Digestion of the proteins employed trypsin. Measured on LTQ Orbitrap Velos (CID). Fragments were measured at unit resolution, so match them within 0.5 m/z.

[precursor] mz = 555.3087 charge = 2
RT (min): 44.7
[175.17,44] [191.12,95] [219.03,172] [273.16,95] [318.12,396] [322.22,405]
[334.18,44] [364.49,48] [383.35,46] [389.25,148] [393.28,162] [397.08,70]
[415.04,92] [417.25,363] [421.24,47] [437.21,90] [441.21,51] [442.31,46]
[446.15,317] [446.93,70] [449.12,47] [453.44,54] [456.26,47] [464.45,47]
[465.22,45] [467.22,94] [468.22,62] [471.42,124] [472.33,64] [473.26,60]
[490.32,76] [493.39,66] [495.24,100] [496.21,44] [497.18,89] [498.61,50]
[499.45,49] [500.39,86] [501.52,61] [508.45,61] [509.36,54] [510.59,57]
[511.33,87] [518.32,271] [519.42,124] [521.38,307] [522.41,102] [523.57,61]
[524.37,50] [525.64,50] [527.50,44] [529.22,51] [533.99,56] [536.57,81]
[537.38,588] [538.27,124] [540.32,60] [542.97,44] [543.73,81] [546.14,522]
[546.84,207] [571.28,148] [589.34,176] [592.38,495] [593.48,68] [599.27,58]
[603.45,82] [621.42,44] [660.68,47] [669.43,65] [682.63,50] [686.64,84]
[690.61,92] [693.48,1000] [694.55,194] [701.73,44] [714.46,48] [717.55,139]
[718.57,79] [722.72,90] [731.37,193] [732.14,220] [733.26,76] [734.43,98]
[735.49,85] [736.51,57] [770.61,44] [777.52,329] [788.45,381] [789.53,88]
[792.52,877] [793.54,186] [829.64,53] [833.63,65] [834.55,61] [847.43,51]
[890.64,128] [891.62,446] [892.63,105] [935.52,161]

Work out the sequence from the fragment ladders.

Precursor (2+) at m/z 555.3087: neutral mass 1108.603 Da.

y ladder (C-terminus first), start = water + proton (19.018):
y1 175.17: +156.15 = R
y2 322.22: +147.05 = F
y3 393.28: +71.06 = A
y4 521.38: +128.10 = K/Q
y5 592.38: +71.00 = A
y6 693.48: +101.10 = T
y7 792.52: +99.04 = V
y8 891.62: +99.10 = V
Whole peptide (MH+) minus the last y ion: 217.99 = a gap consistent with A + F, or A + M(+15.99), or C + D, or M + S

In the b series, reading runs from the N-terminus and begins at a proton (1.007):
b2 219.03: +218.02 = a gap consistent with A + F, or A + M(+15.99), or C + D, or M + S
b3 318.12: +99.09 = V
b4 417.25: +99.13 = V
b5 518.32: +101.07 = T
b6 589.34: +71.02 = A
b7 717.55: +128.21 = K/Q
b8 788.45: +70.90 = A
b9 935.52: +147.07 = F
End of the b ladder to MH+ - H2O: 156.08 = R

Result: (218.02 Da)VVTA(K/Q)AFR, incomplete where a mass is shown.

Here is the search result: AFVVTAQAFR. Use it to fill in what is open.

Gap 218.02 -> AF (218.106)
Its calculated mass is 1108.603 Da, and the precursor gives 1108.603.

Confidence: very strong
Annotation:
175.17	y(1)
191.12	a(2)
219.03	b(2)
318.12	b(3)
322.22	y(2)
389.25	a(4)
393.28	y(3)
417.25	b(4)
446.15	y(8)++
490.32	a(5)
500.39	b(5)-H2O
518.32	b(5)
519.42	b(5) isotope
521.38	y(4)
522.41	y(4) isotope
546.14	precursor-H2O++
571.28	b(6)-H2O
589.34	b(6)
592.38	y(5)
593.48	y(5) isotope
693.48	y(6)
694.55	y(6) isotope
717.55	b(7)
718.57	b(7) isotope
788.45	b(8)
789.53	b(8) isotope
792.52	y(7)
793.54	y(7) isotope
891.62	y(8)
892.63	y(8) isotope
935.52	b(9)